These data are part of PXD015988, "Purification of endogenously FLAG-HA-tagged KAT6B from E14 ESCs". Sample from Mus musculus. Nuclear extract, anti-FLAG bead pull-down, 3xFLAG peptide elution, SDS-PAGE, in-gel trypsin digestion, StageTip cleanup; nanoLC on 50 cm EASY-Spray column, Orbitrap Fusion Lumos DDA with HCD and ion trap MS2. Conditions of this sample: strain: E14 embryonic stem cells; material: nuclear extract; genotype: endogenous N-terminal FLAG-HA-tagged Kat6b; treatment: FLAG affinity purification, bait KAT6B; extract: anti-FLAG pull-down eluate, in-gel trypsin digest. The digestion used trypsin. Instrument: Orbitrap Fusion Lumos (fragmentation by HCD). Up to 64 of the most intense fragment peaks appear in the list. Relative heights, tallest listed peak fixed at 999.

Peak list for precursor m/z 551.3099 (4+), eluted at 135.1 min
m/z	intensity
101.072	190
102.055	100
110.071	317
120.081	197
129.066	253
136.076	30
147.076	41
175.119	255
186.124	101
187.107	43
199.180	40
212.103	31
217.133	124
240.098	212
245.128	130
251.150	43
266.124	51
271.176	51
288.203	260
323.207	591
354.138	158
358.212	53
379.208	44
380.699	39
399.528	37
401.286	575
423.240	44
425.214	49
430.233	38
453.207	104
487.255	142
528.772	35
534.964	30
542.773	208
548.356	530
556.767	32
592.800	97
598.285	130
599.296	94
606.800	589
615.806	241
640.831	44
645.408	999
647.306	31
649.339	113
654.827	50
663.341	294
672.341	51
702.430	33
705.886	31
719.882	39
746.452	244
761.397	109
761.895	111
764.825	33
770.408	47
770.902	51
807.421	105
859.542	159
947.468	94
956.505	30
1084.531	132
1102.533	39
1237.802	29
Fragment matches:
immonium Q: 101.072
a1: 102.055
immonium H: 110.071
immonium F: 120.081
y1: 175.119
int PF-CO: 217.133
b2-H2O: 240.098
int PF: 245.128
int LH: 251.150
int HQ: 266.124
y2-NH3: 271.176
y2: 288.203
y5++: 323.207
b3-H2O: 354.138
int PFL: 358.212
int LHQ: 379.208
y3: 401.286
b4-H2O: 453.207
b9-H2O++: 542.773
y4: 548.356
b10-H2O++: 606.800
b10++: 615.806
y5: 645.408
b11-H2O++: 663.341
b11++: 672.341
b12-H2O++: 719.882
y6: 746.452
b13-H2O++: 770.408
b13-NH3++: 770.902
y7: 859.542
b8-H2O: 947.468
b9-H2O: 1084.531
Peptide candidates:
1. EQNVLHMLHQILTPFLLR: 99%
Mods: none
Theoretical neutral mass: 2201.2143 Da
Precursor mass error: -1.7 ppm
Intensity explained: 78%
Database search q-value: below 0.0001
From protein: Lymphocyte-specific helicase (Hells, Q60848)
Protein positions: 416-433
Precursor neutral mass: 2201.210 Da
Residues whose order the peaks leave open: E1-Q10